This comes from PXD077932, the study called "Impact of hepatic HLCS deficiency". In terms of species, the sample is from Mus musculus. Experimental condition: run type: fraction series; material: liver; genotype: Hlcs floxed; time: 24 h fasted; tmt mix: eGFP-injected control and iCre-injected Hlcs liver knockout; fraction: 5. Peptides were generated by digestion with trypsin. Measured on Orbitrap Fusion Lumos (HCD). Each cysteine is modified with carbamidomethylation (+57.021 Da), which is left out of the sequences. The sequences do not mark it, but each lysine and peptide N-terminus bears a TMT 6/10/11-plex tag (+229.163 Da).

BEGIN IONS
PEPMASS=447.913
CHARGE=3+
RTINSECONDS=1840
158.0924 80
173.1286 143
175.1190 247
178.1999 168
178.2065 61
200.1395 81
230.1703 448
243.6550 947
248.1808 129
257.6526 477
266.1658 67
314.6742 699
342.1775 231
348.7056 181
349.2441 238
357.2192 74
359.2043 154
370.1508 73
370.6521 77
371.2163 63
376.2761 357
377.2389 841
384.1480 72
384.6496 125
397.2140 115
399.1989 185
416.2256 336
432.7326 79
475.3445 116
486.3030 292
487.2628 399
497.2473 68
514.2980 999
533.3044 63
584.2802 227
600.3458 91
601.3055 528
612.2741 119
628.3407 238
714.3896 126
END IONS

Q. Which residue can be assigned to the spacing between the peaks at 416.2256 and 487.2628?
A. A residue mass of 71.0371, that of alanine (A), matches the observed gap of 71.0372.

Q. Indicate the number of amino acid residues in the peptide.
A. The peptide is 10 residues long.

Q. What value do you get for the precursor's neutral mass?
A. Multiplying (m/z − 1.00728) by 3 gives a neutral mass of 1340.717 Da.

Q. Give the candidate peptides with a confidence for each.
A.
1) FHNLNAGPSR | 0.99

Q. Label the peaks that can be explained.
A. {"158.0924": "y1-NH3+", "175.1190": "y1+", "230.1703": "tag ion", "257.6526": "b2++", "314.6742": "b3++", "342.1775": "y3-NH3+", "349.2441": "a1+", "359.2043": "y3+", "371.2163": "b4++", "377.2389": "b1+", "399.1989": "y4-NH3+", "416.2256": "y4+", "486.3030": "a2+", "487.2628": "y5+", "514.2980": "b2+", "584.2802": "y6-NH3+", "600.3458": "a3+", "601.3055": "y6+", "628.3407": "b3+", "714.3896": "y7+"}